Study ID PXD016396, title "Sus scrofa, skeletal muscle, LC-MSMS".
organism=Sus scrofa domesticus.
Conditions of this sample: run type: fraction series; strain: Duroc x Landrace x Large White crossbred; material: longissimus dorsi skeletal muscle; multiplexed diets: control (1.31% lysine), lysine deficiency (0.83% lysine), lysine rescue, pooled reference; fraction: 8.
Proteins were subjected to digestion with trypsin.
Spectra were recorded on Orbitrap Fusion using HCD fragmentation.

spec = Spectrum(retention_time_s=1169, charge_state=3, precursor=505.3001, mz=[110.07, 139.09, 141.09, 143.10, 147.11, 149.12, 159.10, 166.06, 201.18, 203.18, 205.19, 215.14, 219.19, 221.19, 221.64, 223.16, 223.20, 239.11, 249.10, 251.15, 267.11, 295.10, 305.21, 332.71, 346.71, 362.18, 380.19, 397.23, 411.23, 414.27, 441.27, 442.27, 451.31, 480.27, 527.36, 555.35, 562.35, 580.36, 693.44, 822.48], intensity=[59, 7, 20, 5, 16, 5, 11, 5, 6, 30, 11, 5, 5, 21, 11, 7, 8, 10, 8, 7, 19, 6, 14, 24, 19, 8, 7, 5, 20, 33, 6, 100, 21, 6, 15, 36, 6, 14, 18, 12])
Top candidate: (+304.21)-HIHELEK(+304.21) (very high)
Molecular formula: C54[13C]14H112N18[15N]2O18
Mass error: -5.9 ppm
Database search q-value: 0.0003
Residues the ladder does not order: none
Fragment assignments: imm H (110.07), b1++ (221.64), internal IH-CO (223.16), internal HE-CO (239.11), internal HE-H2O (249.10), internal IH (251.15), internal HE (267.11), b3++ (346.71), b4++ (411.23), a1+ (414.27), b1+ (442.27), y1+ (451.31), y5++ (480.27), a2+ (527.36), b2+ (555.35), y2-H2O+ (562.35), y2+ (580.36), y3+ (693.44), y4+ (822.48)